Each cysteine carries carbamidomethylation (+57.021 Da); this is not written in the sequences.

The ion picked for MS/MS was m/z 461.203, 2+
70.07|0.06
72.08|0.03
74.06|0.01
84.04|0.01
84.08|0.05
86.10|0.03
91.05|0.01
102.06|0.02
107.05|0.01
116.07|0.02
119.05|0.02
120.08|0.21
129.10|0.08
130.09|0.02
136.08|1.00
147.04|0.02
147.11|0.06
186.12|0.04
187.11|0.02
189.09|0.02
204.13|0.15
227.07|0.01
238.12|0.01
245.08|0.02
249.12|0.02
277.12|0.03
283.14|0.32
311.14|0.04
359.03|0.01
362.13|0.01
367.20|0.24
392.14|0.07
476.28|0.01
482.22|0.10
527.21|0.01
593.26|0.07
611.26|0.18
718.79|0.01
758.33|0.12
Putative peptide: YFEDYGK (confidence 0.99)
Modified residues: none | Elemental formula: C44H56N8O14 | Theoretical neutral mass: 920.3916 Da | Bond coverage: 6 of 6 | Residues whose order the peaks leave open: none
What each peak is:
- imm(E-H2O), 84.04
- imm(K-NH3), 84.08
- imm(E), 102.06
- imm(F), 120.08
- y1-H2O, 129.10
- y1-NH3, 130.09
- imm(Y), 136.08
- y1, 147.11
- y2-H2O, 186.12
- y2-NH3, 187.11
- y2, 204.13
- ED-H2O internal, 227.07
- ED internal, 245.08
- FE-CO internal, 249.12
- FE internal, 277.12
- a2, 283.14
- b2, 311.14
- y3, 367.20
- FED internal, 392.14
- y4, 482.22
- y5-H2O, 593.26
- y5, 611.26
- y6, 758.33

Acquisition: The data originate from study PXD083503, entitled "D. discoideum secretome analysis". The sample derives from Dictyostelium discoideum. The study asks which proteins starved Dictyostelium discoideum amoebae secrete, to list candidate bacteriolytic effectors acting against Pseudomonas aeruginosa. Secreted proteins from a cell-free supernatant of starved cells were identified by LC-MS/MS in a single run. Sample conditions: material: culture supernatant (secretome); treatment: starvation; time: 6 h; medium: phosphate buffer-sorbitol with 100 µM CaCl2. enzyme=trypsin. Acquired on Q Exactive.